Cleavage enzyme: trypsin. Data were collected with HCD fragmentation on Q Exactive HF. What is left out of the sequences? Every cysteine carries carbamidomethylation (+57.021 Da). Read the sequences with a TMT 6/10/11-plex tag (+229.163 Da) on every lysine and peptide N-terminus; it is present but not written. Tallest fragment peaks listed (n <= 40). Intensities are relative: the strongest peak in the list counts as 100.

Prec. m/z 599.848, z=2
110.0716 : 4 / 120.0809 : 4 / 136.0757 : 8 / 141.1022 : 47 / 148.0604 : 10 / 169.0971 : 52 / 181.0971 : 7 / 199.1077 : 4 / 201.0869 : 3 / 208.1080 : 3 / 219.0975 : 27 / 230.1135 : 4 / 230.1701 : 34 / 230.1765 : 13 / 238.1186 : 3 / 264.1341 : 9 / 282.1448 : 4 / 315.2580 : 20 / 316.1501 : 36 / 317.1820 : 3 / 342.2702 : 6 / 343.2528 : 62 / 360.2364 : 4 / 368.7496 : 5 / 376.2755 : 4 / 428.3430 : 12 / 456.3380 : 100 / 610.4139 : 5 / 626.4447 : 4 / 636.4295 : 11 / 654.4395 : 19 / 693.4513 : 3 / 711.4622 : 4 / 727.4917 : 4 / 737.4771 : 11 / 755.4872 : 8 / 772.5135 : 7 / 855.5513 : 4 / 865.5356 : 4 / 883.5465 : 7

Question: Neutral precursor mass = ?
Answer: 1197.681 Da, from (m/z − 1.00728) × 2.

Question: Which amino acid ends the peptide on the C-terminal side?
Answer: E = glutamate.

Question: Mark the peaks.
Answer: 148.0604 is y1; 219.0975 is y2; 316.1501 is y3; 343.2528 is b1; 456.3380 is b2; 654.4395 is b4; 755.4872 is b5; 883.5465 is b6; 201.0869 is y2-H2O; 636.4295 is b4-H2O; 737.4771 is b5-H2O; 865.5356 is b6-H2O; 315.2580 is a1; 428.3430 is a2; 626.4447 is a4; 727.4917 is a5; 855.5513 is a6; 141.1022 is int(PA-CO); 169.0971 is int(PA); 181.0971 is int(PT-H2O); 199.1077 is int(PT); 230.1135 is int(TQ); 230.1701 is intact tag

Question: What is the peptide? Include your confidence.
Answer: IIPTTQPAE
Reliability: 0.99

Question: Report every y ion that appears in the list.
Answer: y1, y2 and y3.

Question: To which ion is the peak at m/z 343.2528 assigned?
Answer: Ion: b1. m/z: 343.2528. Corresponds to the first residue (I), charge 1+.

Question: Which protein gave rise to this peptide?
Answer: Oxysterol-binding protein-related protein 11 (OSBPL11, Q9BXB4), residues 739 to 747.